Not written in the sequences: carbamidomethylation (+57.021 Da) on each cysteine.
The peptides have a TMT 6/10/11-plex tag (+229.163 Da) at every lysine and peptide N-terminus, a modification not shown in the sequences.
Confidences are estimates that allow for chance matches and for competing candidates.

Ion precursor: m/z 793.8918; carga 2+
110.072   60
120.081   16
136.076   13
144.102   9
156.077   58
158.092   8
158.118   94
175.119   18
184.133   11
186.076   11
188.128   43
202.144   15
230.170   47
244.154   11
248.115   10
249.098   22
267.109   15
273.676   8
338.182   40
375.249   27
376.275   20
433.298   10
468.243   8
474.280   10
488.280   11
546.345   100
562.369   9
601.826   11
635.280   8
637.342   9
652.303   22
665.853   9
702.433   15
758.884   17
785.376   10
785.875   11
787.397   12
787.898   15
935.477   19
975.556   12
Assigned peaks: 175.12 y1 | 338.18 y2 | 652.30 y5 | 935.48 b6 | 468.24 b6++ | 158.09 y1-NH3 | 635.28 y5-NH3 | 562.37 a3 | 785.38 p-NH3++ | 120.08 imm F | 136.08 imm Y | 230.17 whole tag | 785.88 p-NH3++ M+1
Candidate: GFRTEDQGEYR
ID confidence: 90%
Formula: C65[13C]4H104N19[15N]O23
Precursor mass error: +0.2 ppm
Share of listed intensity explained: 26%
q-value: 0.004
Source protein: Obscurin (Obscn, A2AAJ9)
Location: 5632-5642
Taxon: Mus musculus
Observed mass: 1585.769 Da
Order not fixed by the main ion series: G1-D6, Q7-E9

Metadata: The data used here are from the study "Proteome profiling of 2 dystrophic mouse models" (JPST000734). Source organism: Mus musculus. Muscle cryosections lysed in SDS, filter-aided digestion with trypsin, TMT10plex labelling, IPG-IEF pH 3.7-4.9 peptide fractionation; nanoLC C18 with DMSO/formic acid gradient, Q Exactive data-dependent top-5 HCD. Experimental condition: strain: C57BL/6 background; material: tibialis anterior muscle; health: mixed: healthy and Duchenne muscular dystrophy models; multiplexed genotypes: wild type, mdx, mdx52 (3 mice each); fraction: IEF fraction 58. The proteins were cleaved with trypsin. Instrument: Q Exactive; fragmentation: HCD.